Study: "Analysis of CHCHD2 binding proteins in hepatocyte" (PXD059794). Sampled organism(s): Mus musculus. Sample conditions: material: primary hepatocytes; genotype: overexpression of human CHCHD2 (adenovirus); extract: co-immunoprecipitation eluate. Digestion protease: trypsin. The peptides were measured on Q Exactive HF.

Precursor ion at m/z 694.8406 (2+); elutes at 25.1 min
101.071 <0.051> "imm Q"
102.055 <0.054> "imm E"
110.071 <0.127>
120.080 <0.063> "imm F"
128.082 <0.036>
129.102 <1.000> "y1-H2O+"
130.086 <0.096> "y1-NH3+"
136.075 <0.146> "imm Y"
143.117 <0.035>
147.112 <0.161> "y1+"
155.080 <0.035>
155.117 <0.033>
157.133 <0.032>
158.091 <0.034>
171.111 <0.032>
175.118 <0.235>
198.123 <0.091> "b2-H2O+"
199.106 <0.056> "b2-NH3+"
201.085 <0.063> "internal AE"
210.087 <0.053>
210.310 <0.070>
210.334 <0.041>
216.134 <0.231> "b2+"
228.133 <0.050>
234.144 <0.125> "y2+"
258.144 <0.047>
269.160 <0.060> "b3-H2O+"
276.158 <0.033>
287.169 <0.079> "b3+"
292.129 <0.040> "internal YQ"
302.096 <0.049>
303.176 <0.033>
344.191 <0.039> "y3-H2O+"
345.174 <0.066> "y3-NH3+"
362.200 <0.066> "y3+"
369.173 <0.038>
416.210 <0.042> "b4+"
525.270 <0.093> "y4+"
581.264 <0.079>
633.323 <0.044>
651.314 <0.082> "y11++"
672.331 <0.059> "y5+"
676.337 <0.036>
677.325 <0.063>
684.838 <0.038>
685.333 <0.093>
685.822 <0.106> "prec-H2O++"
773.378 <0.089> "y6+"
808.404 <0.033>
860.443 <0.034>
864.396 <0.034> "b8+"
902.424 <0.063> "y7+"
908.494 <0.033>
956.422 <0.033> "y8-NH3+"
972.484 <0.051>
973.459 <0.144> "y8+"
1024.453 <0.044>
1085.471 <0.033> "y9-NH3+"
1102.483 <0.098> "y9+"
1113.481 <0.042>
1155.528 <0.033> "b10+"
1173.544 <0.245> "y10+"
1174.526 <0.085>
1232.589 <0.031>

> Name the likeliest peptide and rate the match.
SKAEAETFYQSK [0.99]